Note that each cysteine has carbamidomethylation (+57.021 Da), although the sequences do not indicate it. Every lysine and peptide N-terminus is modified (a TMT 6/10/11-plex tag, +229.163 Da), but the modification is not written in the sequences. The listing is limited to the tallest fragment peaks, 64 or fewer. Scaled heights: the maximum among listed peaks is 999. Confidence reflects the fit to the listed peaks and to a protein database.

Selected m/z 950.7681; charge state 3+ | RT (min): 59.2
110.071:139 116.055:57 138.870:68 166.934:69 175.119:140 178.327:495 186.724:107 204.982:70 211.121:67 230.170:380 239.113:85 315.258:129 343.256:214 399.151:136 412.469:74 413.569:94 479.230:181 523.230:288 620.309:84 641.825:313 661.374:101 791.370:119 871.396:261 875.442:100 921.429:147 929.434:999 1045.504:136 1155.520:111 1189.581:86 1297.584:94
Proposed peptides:
- LFGNM(ox)EGDCPSDWKTDSTCR | 0.90
Mods: oxidation on M5; Elemental formula: C113[13C]8H186N30[15N]2O41S3; Error: +0.0 ppm; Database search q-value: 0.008; From protein: Transferrin receptor protein 1 (TFRC, P02786); Residues: 345-364; Protein's organism: Homo sapiens; Measured neutral mass: 2849.282 Da; Residues whose order the peaks leave open: F2-D8, C9-D12, W13-D16, S17-C19
Assigned peaks:
y1 175.119
tag ion 230.170
a1 315.258
b1 343.256
y4 523.230
y8 2+ 641.825
int. KTDS 661.374
y12 2+ 871.396
prec-CH4SO 3+ 929.434

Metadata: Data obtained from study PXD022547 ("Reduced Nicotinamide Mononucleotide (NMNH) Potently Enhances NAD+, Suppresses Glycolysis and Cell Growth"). Derived from Homo sapiens. The enzyme used for digestion was trypsin. Fragmentation by HCD; spectra measured on Orbitrap Fusion Lumos.